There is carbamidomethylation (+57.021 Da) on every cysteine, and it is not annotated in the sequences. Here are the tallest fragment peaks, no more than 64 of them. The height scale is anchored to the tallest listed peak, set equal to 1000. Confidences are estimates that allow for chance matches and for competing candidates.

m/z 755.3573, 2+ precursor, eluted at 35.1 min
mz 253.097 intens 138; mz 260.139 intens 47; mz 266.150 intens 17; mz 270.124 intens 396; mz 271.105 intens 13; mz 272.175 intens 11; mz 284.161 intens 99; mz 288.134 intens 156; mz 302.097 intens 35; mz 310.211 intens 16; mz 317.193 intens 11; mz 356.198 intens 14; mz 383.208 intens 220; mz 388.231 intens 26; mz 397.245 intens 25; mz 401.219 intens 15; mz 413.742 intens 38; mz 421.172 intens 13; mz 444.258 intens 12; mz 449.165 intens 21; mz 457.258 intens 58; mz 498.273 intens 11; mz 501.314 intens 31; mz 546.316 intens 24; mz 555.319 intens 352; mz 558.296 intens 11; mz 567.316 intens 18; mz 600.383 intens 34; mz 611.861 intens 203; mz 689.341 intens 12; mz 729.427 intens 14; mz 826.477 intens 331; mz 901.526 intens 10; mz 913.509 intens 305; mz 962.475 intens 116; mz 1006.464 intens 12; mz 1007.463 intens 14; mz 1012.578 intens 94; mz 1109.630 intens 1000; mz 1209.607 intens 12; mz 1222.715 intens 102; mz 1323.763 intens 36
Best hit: DADFVPSPDFLMR
ID confidence: 40%
Lower-ranked matches: -
Precursor neutral mass: 1508.700 Da
Peak assignments:
mz 253.097 intens 138 [?]; mz 260.139 intens 47 [?]; mz 266.150 intens 17 [?]; mz 270.124 intens 396 [?]; mz 271.105 intens 13 [?]; mz 272.175 intens 11 [?]; mz 284.161 intens 99 [?]; mz 288.134 intens 156 [?]; mz 302.097 intens 35 [b3]; mz 310.211 intens 16 [?]; mz 317.193 intens 11 [?]; mz 356.198 intens 14 [?]; mz 383.208 intens 220 [?]; mz 388.231 intens 26 [?]; mz 397.245 intens 25 [?]; mz 401.219 intens 15 [?]; mz 413.742 intens 38 [?]; mz 421.172 intens 13 [a4]; mz 444.258 intens 12 [?]; mz 449.165 intens 21 [b4]; mz 457.258 intens 58 [?]; mz 498.273 intens 11 [?]; mz 501.314 intens 31 [?]; mz 546.316 intens 24 [?]; mz 555.319 intens 352 [?]; mz 558.296 intens 11 [?]; mz 567.316 intens 18 [?]; mz 600.383 intens 34 [?]; mz 611.861 intens 203 [?]; mz 689.341 intens 12 [y12-17^2]; mz 729.427 intens 14 [?]; mz 826.477 intens 331 [?]; mz 901.526 intens 10 [?]; mz 913.509 intens 305 [?]; mz 962.475 intens 116 [y8]; mz 1006.464 intens 12 [?]; mz 1007.463 intens 14 [?]; mz 1012.578 intens 94 [?]; mz 1109.630 intens 1000 [?]; mz 1209.607 intens 12 [?]; mz 1222.715 intens 102 [?]; mz 1323.763 intens 36 [?]

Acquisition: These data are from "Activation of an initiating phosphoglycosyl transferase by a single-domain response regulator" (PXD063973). Biological source: Myxococcus xanthus DK 1622. Protein cleavage by trypsin. Instrument: Orbitrap Exploris 480 (fragmentation by HCD).